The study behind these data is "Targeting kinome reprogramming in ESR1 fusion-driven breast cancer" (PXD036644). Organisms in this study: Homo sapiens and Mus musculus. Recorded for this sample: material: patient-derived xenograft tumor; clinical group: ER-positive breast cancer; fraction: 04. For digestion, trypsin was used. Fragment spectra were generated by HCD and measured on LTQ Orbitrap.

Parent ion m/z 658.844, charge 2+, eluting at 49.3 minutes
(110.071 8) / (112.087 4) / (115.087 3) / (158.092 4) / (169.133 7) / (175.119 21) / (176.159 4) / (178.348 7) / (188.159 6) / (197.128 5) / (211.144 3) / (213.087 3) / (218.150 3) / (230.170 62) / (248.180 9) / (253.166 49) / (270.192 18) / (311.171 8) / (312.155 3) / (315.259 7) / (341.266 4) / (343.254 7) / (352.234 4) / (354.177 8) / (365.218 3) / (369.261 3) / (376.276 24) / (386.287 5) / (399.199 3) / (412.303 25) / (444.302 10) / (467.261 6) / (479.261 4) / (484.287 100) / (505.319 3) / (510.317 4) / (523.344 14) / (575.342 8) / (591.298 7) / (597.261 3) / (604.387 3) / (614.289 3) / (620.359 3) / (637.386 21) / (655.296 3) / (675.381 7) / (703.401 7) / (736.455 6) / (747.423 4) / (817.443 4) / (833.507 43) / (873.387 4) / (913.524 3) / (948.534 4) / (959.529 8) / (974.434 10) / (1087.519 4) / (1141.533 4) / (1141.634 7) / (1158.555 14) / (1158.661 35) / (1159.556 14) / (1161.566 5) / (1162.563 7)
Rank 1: [TMT6plex]-LTMQNLN[Ammonia-loss]DR
Estimated confidence: 0.35
Not ruled out: none
Neutral mass: 1315.673 Da
Ion assignments:
(110.071 8) <?> / (112.087 4) <imm R-NH3> / (115.087 3) <?> / (158.092 4) <y1-NH3> / (169.133 7) <?> / (175.119 21) <y1> / (176.159 4) <?> / (178.348 7) <?> / (188.159 6) <?> / (197.128 5) <?> / (211.144 3) <?> / (213.087 3) <?> / (218.150 3) <?> / (230.170 62) <tag ion> / (248.180 9) <?> / (253.166 49) <?> / (270.192 18) <?> / (311.171 8) <?> / (312.155 3) <?> / (315.259 7) <a1> / (341.266 4) <?> / (343.254 7) <b1> / (352.234 4) <?> / (354.177 8) <?> / (365.218 3) <?> / (369.261 3) <?> / (376.276 24) <?> / (386.287 5) <?> / (399.199 3) <?> / (412.303 25) <?> / (444.302 10) <b2> / (467.261 6) <?> / (479.261 4) <?> / (484.287 100) <?> / (505.319 3) <?> / (510.317 4) <?> / (523.344 14) <?> / (575.342 8) <b3> / (591.298 7) <?> / (597.261 3) <y5-NH3> / (604.387 3) <?> / (614.289 3) <y5> / (620.359 3) <?> / (637.386 21) <?> / (655.296 3) <?> / (675.381 7) <?> / (703.401 7) <b4> / (736.455 6) <?> / (747.423 4) <?> / (817.443 4) <b5> / (833.507 43) <?> / (873.387 4) <y7> / (913.524 3) <?> / (948.534 4) <?> / (959.529 8) <?> / (974.434 10) <y8> / (1087.519 4) <?> / (1141.533 4) <?> / (1141.634 7) <?> / (1158.555 14) <?> / (1158.661 35) <?> / (1159.556 14) <?> / (1161.566 5) <?> / (1162.563 7) <?>